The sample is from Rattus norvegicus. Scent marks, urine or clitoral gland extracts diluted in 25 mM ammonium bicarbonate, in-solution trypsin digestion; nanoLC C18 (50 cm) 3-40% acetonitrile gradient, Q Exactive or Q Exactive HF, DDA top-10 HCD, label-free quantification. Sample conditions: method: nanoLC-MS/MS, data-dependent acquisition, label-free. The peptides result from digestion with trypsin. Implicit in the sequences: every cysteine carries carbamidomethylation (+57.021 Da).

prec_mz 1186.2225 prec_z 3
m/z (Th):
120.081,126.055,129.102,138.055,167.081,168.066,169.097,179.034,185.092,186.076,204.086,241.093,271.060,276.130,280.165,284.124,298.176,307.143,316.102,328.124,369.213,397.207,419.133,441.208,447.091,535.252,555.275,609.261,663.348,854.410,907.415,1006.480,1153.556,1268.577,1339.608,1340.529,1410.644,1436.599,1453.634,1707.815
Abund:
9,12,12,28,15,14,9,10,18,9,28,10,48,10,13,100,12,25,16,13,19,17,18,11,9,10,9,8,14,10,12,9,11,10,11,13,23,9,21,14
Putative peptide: (+43.01)-SQCLAEIEHDNIPADLPSIAADFVEDKEVCK
Confidence: 0.35
Neutral mass: 3555.646 Da
Assigned peaks: imm F 120.081 | y1-H2O 129.102 | b2-H2O 241.093 | int LPS-H2O 280.165 | int PAD 284.124 | int LPS 298.176 | y2 307.143 | int PSIA 369.213 | int IPAD 397.207 | b3 419.133 | y4 535.252 | int PSIAAD 555.275 | y5 663.348 | y15^2 854.410 | y7 907.415 | y8 1006.480 | y9 1153.556 | y10 1268.577 | y11 1339.608 | b11 1340.529 | y12 1410.644 | b12-NH3 1436.599 | b12 1453.634 | y15 1707.815